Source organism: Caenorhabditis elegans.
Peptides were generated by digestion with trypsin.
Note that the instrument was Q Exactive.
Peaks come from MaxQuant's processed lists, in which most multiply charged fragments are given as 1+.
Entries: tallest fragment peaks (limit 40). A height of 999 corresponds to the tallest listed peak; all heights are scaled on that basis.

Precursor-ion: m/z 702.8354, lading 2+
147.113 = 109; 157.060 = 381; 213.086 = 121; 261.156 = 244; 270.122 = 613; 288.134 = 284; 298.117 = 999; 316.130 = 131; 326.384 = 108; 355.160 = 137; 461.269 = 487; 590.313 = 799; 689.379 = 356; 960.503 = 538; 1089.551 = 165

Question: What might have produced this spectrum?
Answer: EWEGDVVETVNK
Confidence in the match: secure, 99%

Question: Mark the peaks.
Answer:
298.117,b2-H2O
590.313,y5
960.503,y9
461.269,y4
689.379,y6
288.134,a2
261.156,y2
1089.551,y10
316.130,b2
147.113,y1

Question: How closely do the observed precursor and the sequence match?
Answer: Error in ppm: -0.4 (calculated m/z 702.8357).